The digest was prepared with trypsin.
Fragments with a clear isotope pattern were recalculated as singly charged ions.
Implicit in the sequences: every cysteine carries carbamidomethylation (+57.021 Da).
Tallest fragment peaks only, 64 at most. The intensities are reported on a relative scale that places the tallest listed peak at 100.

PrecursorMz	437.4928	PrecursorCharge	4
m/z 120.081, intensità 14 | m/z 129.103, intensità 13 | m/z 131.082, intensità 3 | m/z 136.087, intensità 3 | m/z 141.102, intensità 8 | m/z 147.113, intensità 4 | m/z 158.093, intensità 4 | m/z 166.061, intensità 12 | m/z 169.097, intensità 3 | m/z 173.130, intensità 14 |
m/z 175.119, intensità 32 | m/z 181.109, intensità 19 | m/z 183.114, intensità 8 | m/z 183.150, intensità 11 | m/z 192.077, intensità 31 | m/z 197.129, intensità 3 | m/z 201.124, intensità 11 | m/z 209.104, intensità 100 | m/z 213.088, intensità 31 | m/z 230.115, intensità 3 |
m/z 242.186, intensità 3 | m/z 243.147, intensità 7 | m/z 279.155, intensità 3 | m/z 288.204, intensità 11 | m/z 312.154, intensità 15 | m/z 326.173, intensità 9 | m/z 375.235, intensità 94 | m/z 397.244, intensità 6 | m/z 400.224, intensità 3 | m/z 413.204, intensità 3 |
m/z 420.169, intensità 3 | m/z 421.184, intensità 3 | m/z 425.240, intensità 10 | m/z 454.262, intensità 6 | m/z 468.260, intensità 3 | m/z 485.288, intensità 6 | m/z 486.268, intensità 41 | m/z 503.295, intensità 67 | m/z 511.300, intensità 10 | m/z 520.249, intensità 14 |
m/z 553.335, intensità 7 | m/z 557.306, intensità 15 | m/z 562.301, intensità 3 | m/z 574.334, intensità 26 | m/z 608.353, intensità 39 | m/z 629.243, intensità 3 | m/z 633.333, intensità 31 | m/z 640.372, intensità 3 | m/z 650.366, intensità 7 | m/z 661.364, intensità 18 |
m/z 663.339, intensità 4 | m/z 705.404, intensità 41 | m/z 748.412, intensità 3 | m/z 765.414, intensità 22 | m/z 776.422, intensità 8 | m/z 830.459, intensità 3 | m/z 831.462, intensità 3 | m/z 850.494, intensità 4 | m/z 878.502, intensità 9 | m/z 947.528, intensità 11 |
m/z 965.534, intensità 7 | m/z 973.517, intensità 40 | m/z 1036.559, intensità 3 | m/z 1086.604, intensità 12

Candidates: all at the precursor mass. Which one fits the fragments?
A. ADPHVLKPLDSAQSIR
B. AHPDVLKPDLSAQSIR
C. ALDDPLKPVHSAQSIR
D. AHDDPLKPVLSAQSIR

B, which is AHPDVLKPDLSAQSIR.

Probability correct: 0.99
Peak assignments: 209.104 (b2), 375.235 (y3), 503.295 (y4), 486.268 (y4-17), 973.517 (b9), 175.119 (y1), 213.088 (internal PD), 633.333 (b6), 574.334 (y5), 181.109 (a2), 661.364 (y6), 312.154 (internal PDV), 557.306 (y5-17), 520.249 (b5), 173.130 (internal LS-28), 1086.604 (b10), 201.124 (internal LS), 288.204 (y2), 425.240 (internal PDVL), 326.173 (internal PDL), 183.114 (internal LS-18), 553.335 (internal PDVLK), 243.147 (y4-18(2+)), 485.288 (y4-18), 158.093 (y1-17), 421.184 (b4), 413.204 (internal PDLS), 242.186 (internal LK), 279.155 (y5-17(2+))